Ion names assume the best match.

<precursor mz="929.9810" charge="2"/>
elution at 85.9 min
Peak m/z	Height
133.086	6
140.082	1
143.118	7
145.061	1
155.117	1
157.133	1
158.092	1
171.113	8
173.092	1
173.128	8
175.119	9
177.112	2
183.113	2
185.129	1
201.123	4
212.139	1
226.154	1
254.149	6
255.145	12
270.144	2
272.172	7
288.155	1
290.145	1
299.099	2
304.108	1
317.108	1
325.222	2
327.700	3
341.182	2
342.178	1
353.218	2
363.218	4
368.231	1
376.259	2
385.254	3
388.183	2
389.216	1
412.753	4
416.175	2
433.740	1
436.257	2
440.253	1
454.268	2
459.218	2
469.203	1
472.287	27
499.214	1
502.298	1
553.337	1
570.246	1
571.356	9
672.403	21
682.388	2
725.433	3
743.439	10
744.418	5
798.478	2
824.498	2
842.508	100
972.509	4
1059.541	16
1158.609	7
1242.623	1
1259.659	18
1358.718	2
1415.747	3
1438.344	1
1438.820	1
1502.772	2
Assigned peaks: y1 +R 175.119, y2 +D 290.145, y3 +V 389.216, y4 +L 502.298, y8 972.509, y9 +S 1059.541, y10 +V 1158.609, y11 +T 1259.659, y12 +V 1358.718, y13 +G 1415.747, y14 +S 1502.772, b2 +IA 185.129, y1-NH3 158.092, y11-NH3 1242.623, a2 157.133
Likeliest peptide: IAN(+0.98)GSGVTVSEVNQLVDR (confidence 95%)
Molecular formula: C77H131N23O30; Calculated mass: 1857.9432 Da; Precursor error: +2.3 ppm; Intensity explained: 19%; Bond coverage: 12 of 17; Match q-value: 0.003; Measured neutral mass: 1857.947 Da; Residues whose order the peaks leave open: I1-A2, N3-G4, E11-Q14

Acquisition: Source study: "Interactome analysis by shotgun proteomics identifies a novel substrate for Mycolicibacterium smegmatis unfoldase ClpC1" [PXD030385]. Sample source (organism): Mycolicibacterium smegmatis MC2 155. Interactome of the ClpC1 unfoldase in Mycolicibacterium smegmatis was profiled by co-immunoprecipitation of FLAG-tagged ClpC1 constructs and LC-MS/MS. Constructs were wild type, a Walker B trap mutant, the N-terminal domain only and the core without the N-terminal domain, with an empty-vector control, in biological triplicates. Sample conditions: strain: MC2155; treatment: anti-FLAG co-immunoprecipitation. Digested with trypsin. The peptides were measured on Q Exactive.